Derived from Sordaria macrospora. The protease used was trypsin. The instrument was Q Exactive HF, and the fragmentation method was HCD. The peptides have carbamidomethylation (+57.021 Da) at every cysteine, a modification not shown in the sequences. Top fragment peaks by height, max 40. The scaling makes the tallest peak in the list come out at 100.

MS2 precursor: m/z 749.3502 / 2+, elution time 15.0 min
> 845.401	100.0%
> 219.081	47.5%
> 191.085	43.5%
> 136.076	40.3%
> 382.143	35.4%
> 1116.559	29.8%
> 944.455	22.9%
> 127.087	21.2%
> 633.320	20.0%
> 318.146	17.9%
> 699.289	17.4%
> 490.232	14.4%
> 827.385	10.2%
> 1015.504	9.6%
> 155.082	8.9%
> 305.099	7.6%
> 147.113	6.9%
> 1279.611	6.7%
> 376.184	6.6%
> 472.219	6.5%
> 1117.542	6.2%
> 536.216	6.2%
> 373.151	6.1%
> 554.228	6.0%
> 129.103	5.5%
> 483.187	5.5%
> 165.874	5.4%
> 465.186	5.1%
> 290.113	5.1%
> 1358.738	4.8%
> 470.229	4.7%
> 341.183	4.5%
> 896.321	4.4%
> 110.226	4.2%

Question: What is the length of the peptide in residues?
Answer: It contains 13 residues.

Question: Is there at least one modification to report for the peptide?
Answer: Yes, the peptide has oxidation on M1.

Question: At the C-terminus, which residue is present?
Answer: K, lysine.

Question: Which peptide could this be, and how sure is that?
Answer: M(+15.99)AYTAVPDKENDK
Probability correct: 99%

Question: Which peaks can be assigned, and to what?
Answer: 147.113 -> y1, 376.184 -> y3, 633.320 -> y5, 845.401 -> y7, 944.455 -> y8, 1015.504 -> y9, 1116.559 -> y10, 1279.611 -> y11, 219.081 -> b2, 382.143 -> b3, 483.187 -> b4, 554.228 -> b5, 129.103 -> y1-H2O, 827.385 -> y7-H2O, 155.082 -> b2-CH4SO, 318.146 -> b3-CH4SO, 465.186 -> b4-H2O, 490.232 -> b5-CH4SO, 536.216 -> b5-H2O, 191.085 -> a2, 341.183 -> PDK internal, 136.076 -> immonium Y